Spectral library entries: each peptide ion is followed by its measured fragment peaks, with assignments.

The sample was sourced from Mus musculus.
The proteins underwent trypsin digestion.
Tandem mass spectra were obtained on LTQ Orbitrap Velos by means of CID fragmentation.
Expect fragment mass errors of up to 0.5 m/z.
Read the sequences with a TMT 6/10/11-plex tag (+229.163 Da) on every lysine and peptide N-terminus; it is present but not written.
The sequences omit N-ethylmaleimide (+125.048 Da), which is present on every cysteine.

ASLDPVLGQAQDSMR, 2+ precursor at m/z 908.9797
```text
301.2 [21] (b(1))
376.3 [29]
388.3 [48] (b(2))
393.3 [73] (y(3))
394.1 [33]
501.4 [38] (b(3))
519.3 [21]
616.3 [663] (b(4))
617.3 [409]
618.4 [33]
779.5 [22]
811.4 [32]
812.5 [45] (b(6))
813.5 [37]
829.6 [20]
832.5 [22]
838.7 [29]
847.0 [27]
861.5 [24]
866.5 [29]
868.5 [21]
875.3 [35]
876.5 [21]
877.6 [88]
878.4 [31]
879.8 [27]
880.8 [20]
887.5 [27]
888.6 [25]
891.1 [29]
892.5 [76] (y(8))
893.4 [63]
896.1 [31]
900.5 [41]
925.5 [35] (b(7))
950.1 [27]
951.4 [23]
972.3 [22]
975.0 [23]
981.4 [20]
1006.5 [37]
1060.7 [22]
1095.5 [36]
1111.7 [21]
1129.9 [21]
1130.7 [31]
1182.6 [29]
1184.4 [21]
1201.5 [478] (y(11))
1202.5 [999]
1203.6 [190]
1204.6 [75]
1316.7 [20] (y(12))
1317.6 [41]
1424.6 [41]
1425.7 [130]
1517.7 [27]
1588.7 [32]
1643.7 [38]
1644.9 [24]
1660.8 [28]
1661.8 [23]
1662.7 [51]
1663.7 [28]
```
Confidence in the match: very strong